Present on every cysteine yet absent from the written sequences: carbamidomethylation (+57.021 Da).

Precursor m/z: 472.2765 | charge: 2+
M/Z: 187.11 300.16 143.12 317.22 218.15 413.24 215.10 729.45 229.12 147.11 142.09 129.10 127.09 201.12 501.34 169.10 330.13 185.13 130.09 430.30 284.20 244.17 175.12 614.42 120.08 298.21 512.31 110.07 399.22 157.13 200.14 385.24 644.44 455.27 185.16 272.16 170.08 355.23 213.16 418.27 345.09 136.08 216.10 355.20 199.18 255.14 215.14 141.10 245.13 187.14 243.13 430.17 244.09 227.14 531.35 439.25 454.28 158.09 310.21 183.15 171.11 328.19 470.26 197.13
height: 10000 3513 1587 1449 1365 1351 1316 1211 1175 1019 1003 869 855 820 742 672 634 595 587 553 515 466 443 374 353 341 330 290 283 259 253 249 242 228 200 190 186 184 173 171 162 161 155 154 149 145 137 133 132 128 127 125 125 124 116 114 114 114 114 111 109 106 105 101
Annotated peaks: 147.11 y(1) +K, 218.15 y(2) +A, 317.22 y(3) +V, 430.30 y(4) +I, 501.34 y(5) +A, 614.42 y(6) +L, 729.45 y(7) +D, 215.10 b(2) +DV, 330.13 b(3) +D, 129.10 y(1)-H2O, 130.09 y(1)-NH3, 200.14 y(2)-H2O, 201.12 y(2)-NH3, 187.11 a(2), 143.12 internal VA-CO, 157.13 internal LA-CO, 171.11 internal VA, 185.13 internal LA, 185.16 internal IV-CO, 213.16 internal IV, 229.12 internal DL, 284.20 internal AIV, 298.21 internal LAI, 300.16 internal DLA, 328.19 internal VDL, 355.23 internal AIVA, 399.22 internal VDLA, 413.24 internal DLAI
What it could be:
1. DVDLAIVAK (99%)
Calculated mass: 942.5386 Da | Mass error: -0.2 ppm | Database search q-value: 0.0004 | Source protein: ATP-dependent zinc metalloprotease FtsH (ftsH, A0A177N3Q3) | Observed mass: 942.538 Da | Residues the ladder does not order: D1-V2

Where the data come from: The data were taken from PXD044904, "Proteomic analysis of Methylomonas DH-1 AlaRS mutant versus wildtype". The biological material was derived from Methylomonas sp. Sample details: strain: DH-1; material: cells; medium: nitrate mineral salts medium with 20% methane. Digestion was done with trypsin. Instrument: Q Exactive Plus, HCD.